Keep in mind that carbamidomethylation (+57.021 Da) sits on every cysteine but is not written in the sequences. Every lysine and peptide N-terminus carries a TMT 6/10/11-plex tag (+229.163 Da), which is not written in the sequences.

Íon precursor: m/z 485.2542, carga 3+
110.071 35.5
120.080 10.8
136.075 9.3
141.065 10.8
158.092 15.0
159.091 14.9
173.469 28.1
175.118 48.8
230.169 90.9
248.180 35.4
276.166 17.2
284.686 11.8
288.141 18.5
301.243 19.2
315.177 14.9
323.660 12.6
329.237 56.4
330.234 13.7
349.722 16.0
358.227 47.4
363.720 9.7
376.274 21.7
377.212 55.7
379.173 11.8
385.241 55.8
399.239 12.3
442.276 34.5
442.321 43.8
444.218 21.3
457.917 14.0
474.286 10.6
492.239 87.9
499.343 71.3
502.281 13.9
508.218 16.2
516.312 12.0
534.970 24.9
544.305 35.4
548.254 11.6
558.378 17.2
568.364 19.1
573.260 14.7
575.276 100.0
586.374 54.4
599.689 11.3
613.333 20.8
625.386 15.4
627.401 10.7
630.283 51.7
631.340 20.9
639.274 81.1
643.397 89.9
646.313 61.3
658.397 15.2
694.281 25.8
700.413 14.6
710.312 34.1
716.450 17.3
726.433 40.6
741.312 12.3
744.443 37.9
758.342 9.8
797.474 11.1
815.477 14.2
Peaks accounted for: {"y5-CH4SO": 575.276, "tag ion": 230.169, "b5": 643.397, "y4": 492.239, "y5": 639.274, "b3": 499.343, "y6-CH4SO": 646.313, "b1": 329.237, "y3": 377.212, "b4": 586.374, "y1": 175.118, "b2": 442.321, "b6-H2O": 726.433, "b6": 744.443, "y6": 710.312, "a1": 301.243, "b4-H2O": 568.364, "a6": 716.450, "y2": 276.166, "a4": 558.378, "b5-H2O": 625.386, "y1-NH3": 158.092, "b7": 815.477, "b7-H2O": 797.474}
Ranked matches:
- VIGSGTAM(ox)DTTR, probability 99%
Chemical formula: C56[13C]4H105N16[15N]O22S
Calculated mass: 1452.7445 Da
Precursor mass error: -2.6 ppm
Share of listed intensity explained: 58%
Bond coverage: 11 of 11
Organism: Chaetomium thermophilum
Observed mass: 1452.741 Da

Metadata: Species of origin: Thermochaetoides thermophila. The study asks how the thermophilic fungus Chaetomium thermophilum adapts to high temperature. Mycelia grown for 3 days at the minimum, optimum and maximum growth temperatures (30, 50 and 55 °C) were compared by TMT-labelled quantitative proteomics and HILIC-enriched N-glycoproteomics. The digest was prepared with trypsin. The spectra come from Q Exactive Plus, and fragmentation was by HCD.